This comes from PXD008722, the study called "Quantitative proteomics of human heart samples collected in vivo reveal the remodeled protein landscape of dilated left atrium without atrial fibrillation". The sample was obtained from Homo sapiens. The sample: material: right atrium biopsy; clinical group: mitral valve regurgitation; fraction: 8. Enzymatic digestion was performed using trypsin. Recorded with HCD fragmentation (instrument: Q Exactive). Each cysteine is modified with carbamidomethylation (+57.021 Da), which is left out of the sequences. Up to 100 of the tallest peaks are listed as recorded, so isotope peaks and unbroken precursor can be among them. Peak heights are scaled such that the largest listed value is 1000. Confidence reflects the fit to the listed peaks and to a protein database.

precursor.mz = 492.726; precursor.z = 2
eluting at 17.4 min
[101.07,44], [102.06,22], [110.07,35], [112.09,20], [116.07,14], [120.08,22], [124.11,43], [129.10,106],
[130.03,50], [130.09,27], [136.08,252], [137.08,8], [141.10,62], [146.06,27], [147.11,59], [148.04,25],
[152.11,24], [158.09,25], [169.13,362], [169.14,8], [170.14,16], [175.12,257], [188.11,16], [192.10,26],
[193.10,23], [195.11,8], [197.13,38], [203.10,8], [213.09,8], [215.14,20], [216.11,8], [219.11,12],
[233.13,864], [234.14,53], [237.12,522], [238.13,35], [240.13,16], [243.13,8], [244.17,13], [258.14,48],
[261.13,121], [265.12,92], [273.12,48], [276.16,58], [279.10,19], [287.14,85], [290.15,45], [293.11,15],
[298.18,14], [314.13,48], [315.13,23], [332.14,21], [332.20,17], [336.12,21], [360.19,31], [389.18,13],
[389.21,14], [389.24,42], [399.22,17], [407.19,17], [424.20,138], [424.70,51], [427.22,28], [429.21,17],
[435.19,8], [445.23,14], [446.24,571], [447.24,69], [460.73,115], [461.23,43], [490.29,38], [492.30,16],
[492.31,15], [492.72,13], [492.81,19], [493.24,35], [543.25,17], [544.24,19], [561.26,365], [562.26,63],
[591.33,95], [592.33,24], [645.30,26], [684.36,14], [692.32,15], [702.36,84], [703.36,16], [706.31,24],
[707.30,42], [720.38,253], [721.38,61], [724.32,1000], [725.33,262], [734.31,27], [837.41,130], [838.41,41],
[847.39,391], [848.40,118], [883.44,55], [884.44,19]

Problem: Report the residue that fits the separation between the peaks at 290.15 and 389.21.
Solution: gap=99.06; residue=valine (V); residue mass=99.07

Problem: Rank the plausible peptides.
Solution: {"M(+15.99)IYDGVDR": "99%"}

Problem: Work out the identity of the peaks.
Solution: 175.12 = y1+ +R, 290.15 = y2+ +D, 389.21 = y3+ +V, 446.24 = y4+ +G, 561.26 = y5+ +D, 724.32 = y6+ +Y, 837.41 = y7+ +I, 261.13 = b2+ +M(+15.99)I, 158.09 = y1-NH3+, 273.12 = y2-NH3+, 429.21 = y4-NH3+, 543.25 = y5-H2O+, 544.24 = y5-NH3+, 706.31 = y6-H2O+, 707.30 = y6-NH3+, 197.13 = b2-CH4SO+, 360.19 = b3-CH4SO+, 233.13 = a2+, 460.73 = prec-CH4SO++, 279.10 = YD internal, 336.12 = YDG internal, 435.19 = YDGV internal, 112.09 = immonium R-NH3, 136.08 = immonium Y, 137.08 = immonium Y 13C, 234.14 = a2+ 13C, 447.24 = y4+ 13C, 461.23 = prec-CH4SO++ 13C, 562.26 = y5+ 13C, 725.33 = y6+ 13C, 838.41 = y7+ 13C

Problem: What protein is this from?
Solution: Bone morphogenetic protein 10 (BMP10, O95393), residues 156 to 163.

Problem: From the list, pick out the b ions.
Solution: b2.

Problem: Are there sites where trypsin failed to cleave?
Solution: No missed sites.